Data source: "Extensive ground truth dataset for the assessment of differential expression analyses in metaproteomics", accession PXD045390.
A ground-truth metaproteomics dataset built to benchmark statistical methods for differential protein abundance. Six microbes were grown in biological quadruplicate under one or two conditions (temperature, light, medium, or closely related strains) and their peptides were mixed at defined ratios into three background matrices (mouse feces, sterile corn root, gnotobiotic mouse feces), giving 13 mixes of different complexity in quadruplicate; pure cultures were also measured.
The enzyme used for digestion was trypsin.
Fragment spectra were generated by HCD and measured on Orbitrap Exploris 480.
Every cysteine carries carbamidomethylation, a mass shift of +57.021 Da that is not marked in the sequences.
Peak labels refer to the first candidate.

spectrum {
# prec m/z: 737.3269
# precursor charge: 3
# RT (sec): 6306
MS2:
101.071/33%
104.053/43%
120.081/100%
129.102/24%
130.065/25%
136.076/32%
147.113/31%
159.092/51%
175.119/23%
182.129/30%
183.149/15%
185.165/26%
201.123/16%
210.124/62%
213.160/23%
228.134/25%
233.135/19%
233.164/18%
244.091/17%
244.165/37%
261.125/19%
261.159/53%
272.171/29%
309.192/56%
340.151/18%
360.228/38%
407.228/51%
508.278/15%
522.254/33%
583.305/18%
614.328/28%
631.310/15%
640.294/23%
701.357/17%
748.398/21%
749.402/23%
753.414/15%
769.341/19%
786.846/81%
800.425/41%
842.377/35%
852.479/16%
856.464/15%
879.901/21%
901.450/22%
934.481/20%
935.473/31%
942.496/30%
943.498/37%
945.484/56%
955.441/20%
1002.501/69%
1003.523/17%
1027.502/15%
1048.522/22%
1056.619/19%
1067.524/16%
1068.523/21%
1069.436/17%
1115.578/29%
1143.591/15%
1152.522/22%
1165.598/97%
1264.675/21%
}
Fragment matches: 120.081 [F immonium]; 129.102 [y1-H2O]; 136.076 [Y immonium]; 147.113 [y1]; 640.294 [y6]; 769.341 [y7]; 1069.436 [y10]
Peptide call: LAYDNGVNFFDNAEGYESGK
Reliability: 60%
Likely co-fragmented peptide: IFVLGPFSPGQGQK, charge 2, m/z 737.91; its peaks: 261.159 [b2]; 360.228 [b3]; 614.328 [y6]; 701.357 [y7]; 945.484 [y9]; 1002.501 [y10]; 1115.578 [y11]